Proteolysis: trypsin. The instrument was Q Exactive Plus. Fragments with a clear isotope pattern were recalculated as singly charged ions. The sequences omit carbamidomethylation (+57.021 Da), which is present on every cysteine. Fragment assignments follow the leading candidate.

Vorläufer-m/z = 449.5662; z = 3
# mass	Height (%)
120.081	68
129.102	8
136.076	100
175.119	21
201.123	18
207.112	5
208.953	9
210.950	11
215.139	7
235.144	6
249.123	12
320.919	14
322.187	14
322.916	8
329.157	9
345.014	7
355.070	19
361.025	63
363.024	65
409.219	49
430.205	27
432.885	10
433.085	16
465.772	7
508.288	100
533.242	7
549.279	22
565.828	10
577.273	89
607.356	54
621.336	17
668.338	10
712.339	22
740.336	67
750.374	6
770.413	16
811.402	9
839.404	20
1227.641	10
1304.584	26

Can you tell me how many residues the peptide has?
Peptide length = 11 residues.

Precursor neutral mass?
1345.677 Da; that is (m/z − 1.00728) times 3.

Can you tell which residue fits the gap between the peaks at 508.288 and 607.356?
The interval measures 99.068 and matches valine (V), residue mass 99.068.

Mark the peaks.
y1 +R 175.119, y2 +F 322.187, y3 +S 409.219, y4 +V 508.288, y5 +V 607.356, y6 +Y 770.413, b3 +RGD 329.157, b4 +T 430.205, b5 +F 577.273, b6 +Y 740.336, b7 +V 839.404, a5 549.279, a6 712.339, int. TF 249.123, F immonium 120.081, Y immonium 136.076

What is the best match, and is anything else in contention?
RGDTFYVVSFR (0.99)

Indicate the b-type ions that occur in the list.
b3, b4, b5, b6 and b7.

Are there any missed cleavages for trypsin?
Missed after R1; count 1.